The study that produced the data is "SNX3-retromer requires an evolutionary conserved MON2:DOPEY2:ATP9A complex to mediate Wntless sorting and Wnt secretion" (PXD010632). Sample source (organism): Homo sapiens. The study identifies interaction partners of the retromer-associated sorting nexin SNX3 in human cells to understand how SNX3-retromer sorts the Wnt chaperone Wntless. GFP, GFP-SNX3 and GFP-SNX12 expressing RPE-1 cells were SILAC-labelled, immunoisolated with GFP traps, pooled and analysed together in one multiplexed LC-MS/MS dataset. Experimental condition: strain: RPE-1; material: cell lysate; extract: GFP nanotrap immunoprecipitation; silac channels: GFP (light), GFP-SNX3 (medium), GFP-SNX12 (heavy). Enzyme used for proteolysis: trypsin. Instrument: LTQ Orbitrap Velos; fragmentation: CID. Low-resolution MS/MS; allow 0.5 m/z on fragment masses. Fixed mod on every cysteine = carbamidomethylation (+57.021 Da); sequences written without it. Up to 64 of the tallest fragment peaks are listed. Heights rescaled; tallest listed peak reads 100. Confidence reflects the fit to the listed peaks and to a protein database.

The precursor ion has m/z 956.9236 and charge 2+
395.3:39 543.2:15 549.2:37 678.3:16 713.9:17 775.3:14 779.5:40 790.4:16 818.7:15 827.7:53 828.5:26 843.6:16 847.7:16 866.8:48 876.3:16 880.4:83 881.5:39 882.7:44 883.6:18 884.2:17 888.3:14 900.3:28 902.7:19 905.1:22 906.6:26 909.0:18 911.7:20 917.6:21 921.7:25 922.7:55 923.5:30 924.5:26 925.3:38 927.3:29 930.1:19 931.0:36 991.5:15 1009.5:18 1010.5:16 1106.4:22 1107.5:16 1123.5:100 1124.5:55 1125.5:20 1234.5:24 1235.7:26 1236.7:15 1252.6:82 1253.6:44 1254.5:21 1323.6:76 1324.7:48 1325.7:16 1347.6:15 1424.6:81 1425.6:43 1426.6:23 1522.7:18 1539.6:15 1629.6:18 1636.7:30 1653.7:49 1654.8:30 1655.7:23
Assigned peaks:
mz,ion
549.2,y4
678.3,y5 +E
779.5,y6 +T
880.4,y7 +T
1009.5,y8 +E
1123.5,y9 +N
1252.6,y10 +E
1323.6,y11 +A
1424.6,y12 +T
1539.6,y13 +D
1653.7,y14 +N
827.7,y14^2+
790.4,b7
1629.6,b14
991.5,y8-18
1234.5,y10-18
1522.7,y13-17
876.3,a8
1106.4,y9-17 or a10
881.5,y7 M+1
1124.5,y9 M+1
1253.6,y10 M+1
1324.7,y11 M+1
1425.6,y12 M+1
1654.8,y14 M+1
Top candidate: MQNDTAENETTEK[Label:13C(6)15N(2)]EEK[Label:13C(6)15N(2)], confident, 99%
PTMs: a heavy SILAC label on K13 and a heavy SILAC label on K16
Calculated monoisotopic mass: 1911.8339 Da
Precursor mass error: -0.6 ppm
Cleavages seen: 12 of 15
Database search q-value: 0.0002
From protein: Caldesmon (CALD1, Q05682)
Residues: 137-152
Order not fixed by the main ion series: M1-Q2, K13-E14, E15-K16